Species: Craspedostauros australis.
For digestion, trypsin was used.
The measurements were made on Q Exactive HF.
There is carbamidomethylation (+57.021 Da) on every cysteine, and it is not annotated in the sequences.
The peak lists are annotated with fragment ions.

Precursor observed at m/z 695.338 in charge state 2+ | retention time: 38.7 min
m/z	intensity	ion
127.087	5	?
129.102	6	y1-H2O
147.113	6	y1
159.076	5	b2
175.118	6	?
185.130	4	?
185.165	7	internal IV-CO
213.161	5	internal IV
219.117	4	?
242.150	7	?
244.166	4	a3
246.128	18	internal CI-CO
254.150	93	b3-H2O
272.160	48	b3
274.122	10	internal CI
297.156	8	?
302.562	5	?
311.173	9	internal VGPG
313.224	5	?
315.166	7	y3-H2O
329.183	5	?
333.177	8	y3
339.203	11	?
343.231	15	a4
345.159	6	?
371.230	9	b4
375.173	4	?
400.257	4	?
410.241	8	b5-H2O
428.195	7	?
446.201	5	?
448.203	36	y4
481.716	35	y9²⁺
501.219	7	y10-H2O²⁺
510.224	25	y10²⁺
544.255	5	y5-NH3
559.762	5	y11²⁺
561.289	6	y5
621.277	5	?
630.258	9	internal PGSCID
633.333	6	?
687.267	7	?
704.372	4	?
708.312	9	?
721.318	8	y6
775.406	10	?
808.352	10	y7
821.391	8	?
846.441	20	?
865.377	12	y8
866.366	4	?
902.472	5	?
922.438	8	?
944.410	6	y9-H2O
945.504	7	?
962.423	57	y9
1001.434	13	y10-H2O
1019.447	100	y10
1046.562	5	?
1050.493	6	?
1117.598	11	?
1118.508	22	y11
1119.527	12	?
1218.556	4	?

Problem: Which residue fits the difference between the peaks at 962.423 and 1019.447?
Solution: The gap equals 57.024 and corresponds to glycine (G), which has a residue mass of 57.021.

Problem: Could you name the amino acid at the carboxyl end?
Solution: Lysine (K)

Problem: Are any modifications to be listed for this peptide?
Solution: Nope.

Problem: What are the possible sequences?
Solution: ASIVGPGSCIDGEK
Confidence: 99%

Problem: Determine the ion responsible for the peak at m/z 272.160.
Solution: The peak at m/z 272.160 belongs to b3, i.e. the first 3 residues (ASI), charge 1+.

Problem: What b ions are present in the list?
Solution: b2, b3 and b4.

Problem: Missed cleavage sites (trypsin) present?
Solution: It has none.